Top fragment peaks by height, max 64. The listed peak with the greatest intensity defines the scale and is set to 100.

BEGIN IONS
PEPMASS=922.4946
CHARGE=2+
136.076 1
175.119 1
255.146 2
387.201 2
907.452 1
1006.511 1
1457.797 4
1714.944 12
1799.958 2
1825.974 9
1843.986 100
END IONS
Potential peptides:
1. ETRPQLIVAGWSAYPR - 90%
Modified residues: none
Formula: C84H130N24O23
Error: +0.3 ppm
Share of listed intensity explained: 92%
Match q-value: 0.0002
Protein match: Serine hydroxymethyltransferase (glyA1, A0ABY3YXY0)
Protein's organism: Streptomyces rimosus
Precursor neutral mass: 1842.975 Da
Fragment assignments: 136.076 (immonium Y) | 175.119 (y1) | 255.146 (y2-NH3) | 387.201 (b3) | 907.452 (y8) | 1006.511 (y9) | 1457.797 (y13) | 1714.944 (y15) | 1843.986 (precursor)

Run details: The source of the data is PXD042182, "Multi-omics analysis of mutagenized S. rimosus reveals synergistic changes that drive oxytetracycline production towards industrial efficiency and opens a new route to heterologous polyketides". Species: Streptomyces rimosus subsp. rimosus. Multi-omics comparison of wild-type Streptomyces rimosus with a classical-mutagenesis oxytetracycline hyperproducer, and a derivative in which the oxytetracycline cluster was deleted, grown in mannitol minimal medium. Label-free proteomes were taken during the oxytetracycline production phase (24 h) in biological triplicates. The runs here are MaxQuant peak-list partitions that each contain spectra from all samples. The digesting enzyme was trypsin. For these measurements the instrument was Q Exactive HF. Multiply charged fragments may be listed at their singly charged m/z, since the data were charge-deconvoluted.